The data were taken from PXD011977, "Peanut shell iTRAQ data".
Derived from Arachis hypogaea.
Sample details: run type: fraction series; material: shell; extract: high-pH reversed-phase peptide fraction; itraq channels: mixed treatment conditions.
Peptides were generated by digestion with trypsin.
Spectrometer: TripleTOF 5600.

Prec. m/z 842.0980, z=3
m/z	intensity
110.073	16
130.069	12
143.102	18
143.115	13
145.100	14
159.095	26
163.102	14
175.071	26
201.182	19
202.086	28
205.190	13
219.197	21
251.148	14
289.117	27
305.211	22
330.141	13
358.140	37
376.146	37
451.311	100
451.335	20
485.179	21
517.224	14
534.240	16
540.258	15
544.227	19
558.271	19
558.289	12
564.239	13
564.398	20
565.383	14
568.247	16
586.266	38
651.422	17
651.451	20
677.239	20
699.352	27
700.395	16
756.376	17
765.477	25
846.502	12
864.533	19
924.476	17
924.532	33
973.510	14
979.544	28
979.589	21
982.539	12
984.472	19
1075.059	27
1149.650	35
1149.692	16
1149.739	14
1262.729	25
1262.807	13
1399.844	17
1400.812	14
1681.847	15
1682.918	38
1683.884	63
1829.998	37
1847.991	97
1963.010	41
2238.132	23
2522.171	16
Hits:
- SSNSWDPSYTHIGIDVNSIK(itraq8) [0.99]
PTMs: an iTRAQ 8-plex tag on K20
Molecular formula: C104[13C]7H170N29[15N]O37
Calculated monoisotopic mass: 2523.2548 Da
Mass error: +6.9 ppm
Explained intensity: 43%
Bonds covered: 13 of 19
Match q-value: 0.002
Protein's organism: Arachis hypogaea
Order not shown by the fragments: P7-T10, H11-I12, G13-I14
Peak identities:
mz,ion
451.311,y(1)
564.398,y(2)
651.422,y(3)
765.477,y(4)
864.533,y(5)
979.589,y(6)
1149.692,y(8)
1399.844,y(10)
1847.991,y(14)
1963.010,y(15)
1075.059,y(16)^2
175.071,b(2)
289.117,b(3)
376.146,b(4)
677.239,b(6)
1829.998,y(14)-H2O
973.510,y(15)-NH3^2
358.140,b(4)-H2O
251.148,internal HI
110.073,immonium H
305.211,whole tag